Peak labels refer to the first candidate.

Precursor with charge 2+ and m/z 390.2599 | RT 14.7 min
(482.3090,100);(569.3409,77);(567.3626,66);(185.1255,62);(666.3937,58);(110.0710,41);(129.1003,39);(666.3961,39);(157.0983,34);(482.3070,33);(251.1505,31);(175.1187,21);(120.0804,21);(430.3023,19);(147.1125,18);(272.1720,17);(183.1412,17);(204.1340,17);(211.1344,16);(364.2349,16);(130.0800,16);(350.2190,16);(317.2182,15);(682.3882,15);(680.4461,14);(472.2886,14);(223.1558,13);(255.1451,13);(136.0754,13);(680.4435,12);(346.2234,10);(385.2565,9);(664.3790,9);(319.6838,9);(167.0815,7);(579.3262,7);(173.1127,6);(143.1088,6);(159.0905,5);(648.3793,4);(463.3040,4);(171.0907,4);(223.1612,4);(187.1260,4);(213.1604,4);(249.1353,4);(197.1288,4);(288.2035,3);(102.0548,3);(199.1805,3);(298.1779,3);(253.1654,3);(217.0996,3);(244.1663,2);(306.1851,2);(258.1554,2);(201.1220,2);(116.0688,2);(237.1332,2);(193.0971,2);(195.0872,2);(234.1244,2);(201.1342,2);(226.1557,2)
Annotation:
147.1125 → y1 +K
204.1340 → y2 +G
317.2182 → y3 +L
430.3023 → y4 +L
567.3626 → y5 +H
680.4461 → y6 +L
213.1604 → b2 +VL
350.2190 → b3 +H
463.3040 → b4 +L
364.2349 → int(LHL)
110.0710 → H immonium
Call: VLHLLGK (99%)
Modified residues: none
Chemical formula: C37H66N10O8
Precursor mass error: -1.6 ppm
Explained intensity: 23%
Cleavages seen: 6 of 6
Stretches of unproven order: none
Probable second peptide in the scan: IPSPLPR, 2+, precursor 390.24. Ions: y1 175.1187, y2 272.1720, b3 298.1779, y3 385.2565, y4 482.3090, y5 569.3409, y6 666.3937

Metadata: Enzymatic digestion was performed using trypsin.